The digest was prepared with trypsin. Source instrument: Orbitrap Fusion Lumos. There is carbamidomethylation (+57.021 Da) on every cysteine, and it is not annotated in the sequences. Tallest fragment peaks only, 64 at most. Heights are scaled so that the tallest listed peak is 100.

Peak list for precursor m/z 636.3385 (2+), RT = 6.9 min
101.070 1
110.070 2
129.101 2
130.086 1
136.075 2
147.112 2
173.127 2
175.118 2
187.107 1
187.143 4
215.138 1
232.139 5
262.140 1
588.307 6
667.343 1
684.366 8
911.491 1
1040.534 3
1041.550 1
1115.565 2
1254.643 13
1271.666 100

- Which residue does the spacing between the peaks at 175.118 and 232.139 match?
  The interval measures 57.021 and matches glycine (G), residue mass 57.021.

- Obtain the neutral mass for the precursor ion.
  Neutral mass = 2 × (m/z − 1.00728) = 1270.662 Da.

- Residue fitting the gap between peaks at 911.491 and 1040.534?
  The gap comes to 129.043. The residue that fits is glutamate (E), residue mass 129.043.

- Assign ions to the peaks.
  y1 175.118
y2 232.139
y5 588.307
y10 1115.565
b6 684.366
b8 911.491
b9 1040.534
b6-NH3 667.343
prec 1271.666
imm Q 101.070

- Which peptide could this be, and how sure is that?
  RGLLEDVQEGR (0.99)

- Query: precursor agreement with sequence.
  The mass error is -0.4 ppm, as the calculated m/z is 636.3388.

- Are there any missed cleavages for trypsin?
  1 missed: after R1.

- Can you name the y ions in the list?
  y1, y2, y5 and y10.

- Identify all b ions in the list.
  b6, b8 and b9.